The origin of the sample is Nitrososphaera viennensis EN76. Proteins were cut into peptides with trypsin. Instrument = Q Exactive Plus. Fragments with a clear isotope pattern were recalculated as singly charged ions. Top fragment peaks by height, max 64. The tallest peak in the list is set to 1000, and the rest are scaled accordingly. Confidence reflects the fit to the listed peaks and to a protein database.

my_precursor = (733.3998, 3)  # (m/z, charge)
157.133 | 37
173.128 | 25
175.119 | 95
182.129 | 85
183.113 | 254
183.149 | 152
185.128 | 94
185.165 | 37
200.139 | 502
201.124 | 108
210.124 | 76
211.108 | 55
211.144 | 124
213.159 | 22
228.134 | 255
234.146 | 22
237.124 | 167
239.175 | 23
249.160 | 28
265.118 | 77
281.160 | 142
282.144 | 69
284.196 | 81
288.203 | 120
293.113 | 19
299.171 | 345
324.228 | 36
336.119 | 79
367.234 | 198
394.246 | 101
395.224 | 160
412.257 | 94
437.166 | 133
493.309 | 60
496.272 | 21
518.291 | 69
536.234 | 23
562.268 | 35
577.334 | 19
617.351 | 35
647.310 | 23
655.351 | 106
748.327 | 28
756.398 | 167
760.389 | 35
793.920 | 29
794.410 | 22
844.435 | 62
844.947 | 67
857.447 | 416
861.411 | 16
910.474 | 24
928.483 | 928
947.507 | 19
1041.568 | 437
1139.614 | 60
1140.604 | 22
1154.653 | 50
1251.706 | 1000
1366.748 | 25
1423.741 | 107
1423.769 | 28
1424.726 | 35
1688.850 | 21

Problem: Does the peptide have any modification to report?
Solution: Modifications to report: none.

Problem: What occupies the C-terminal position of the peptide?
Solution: R = arginine.

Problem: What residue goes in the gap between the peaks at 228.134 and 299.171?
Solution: The gap is 71.037, which matches alanine (A), residue mass 71.037.

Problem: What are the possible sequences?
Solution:
1. QVALVTYGDPLLATTHTELR (confidence 99%)

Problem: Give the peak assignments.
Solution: 157.133 = int AL-28; 173.128 = int VT-28; 175.119 = y1; 183.113 = int VT-18; 183.149 = int PL-28; 185.128 = int AL; 185.165 = int LV-28; 200.139 = a2; 201.124 = int VT; 210.124 = b2-18; 211.108 = b2-17; 211.144 = int PL; 213.159 = int LV; 228.134 = b2; 237.124 = int TY-28; 265.118 = int TY; 281.160 = b3-18; 282.144 = b3-17; 284.196 = int VAL; 288.203 = y2; 299.171 = b3; 324.228 = int PLL; 336.119 = int YGD; 394.246 = b4-18; 395.224 = b4-17; 412.257 = b4; 437.166 = int TYGD; 493.309 = b5-18; 518.291 = y4; 617.351 = y11-18^2; 655.351 = y5; 756.398 = y6; 793.920 = y14^2; 844.435 = y15^2; 857.447 = y7; 910.474 = y8-18; 928.483 = y8; 1041.568 = y9; 1139.614 = b11-18; 1140.604 = b11-17; 1154.653 = y10; 1251.706 = y11; 1423.741 = y13

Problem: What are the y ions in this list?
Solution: y1, y2, y4, y5, y6, y7, y8, y9, y10, y11, y13, y14 and y15.

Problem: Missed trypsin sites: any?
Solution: Missed cleavages: none.